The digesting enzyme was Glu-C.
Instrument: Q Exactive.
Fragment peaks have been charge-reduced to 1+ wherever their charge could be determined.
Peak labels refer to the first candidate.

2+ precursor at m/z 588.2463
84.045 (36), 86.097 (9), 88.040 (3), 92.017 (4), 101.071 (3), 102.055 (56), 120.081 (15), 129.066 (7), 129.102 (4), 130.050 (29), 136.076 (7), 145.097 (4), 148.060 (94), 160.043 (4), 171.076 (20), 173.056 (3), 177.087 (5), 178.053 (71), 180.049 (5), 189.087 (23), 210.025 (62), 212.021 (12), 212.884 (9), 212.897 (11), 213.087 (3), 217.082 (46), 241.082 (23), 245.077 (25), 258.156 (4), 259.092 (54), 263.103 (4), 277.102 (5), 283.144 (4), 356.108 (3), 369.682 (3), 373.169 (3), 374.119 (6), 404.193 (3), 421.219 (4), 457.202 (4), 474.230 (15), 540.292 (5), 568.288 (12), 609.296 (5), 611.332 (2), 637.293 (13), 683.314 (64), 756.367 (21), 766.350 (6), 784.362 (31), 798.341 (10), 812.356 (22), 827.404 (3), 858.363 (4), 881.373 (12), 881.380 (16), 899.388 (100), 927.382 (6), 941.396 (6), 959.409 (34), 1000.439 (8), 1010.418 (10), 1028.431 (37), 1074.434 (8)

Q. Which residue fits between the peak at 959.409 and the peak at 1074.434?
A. Here the gap is 115.025, a match for aspartate (D) with its residue mass of 115.027.

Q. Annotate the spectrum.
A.
148.06,y1 +E
277.10,y2 +E
858.36,y6
959.41,y7 +T
1074.43,y8 +D
217.08,b2 +TD
474.23,b4 +TR
637.29,b5 +Y
784.36,b6 +F
899.39,b7 +D
1028.43,b8 +E
130.05,y1-H2O
259.09,y2-H2O
374.12,y3-H2O
941.40,y7-H2O
457.20,b4-NH3
766.35,b6-H2O
881.38,b7-H2O
1010.42,b8-H2O
189.09,a2
609.30,a5
756.37,a6
1000.44,a8
245.08,int(DE)
258.16,int(TR)
263.10,int(FD)
421.22,int(TRY)
568.29,int(TRYF)
84.05,Imm-E-H2O
88.04,Imm-D
102.06,Imm-E
120.08,Imm-F
136.08,Imm-Y

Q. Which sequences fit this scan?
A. TDTRYFDEE
Confidence in the match: confident, 99%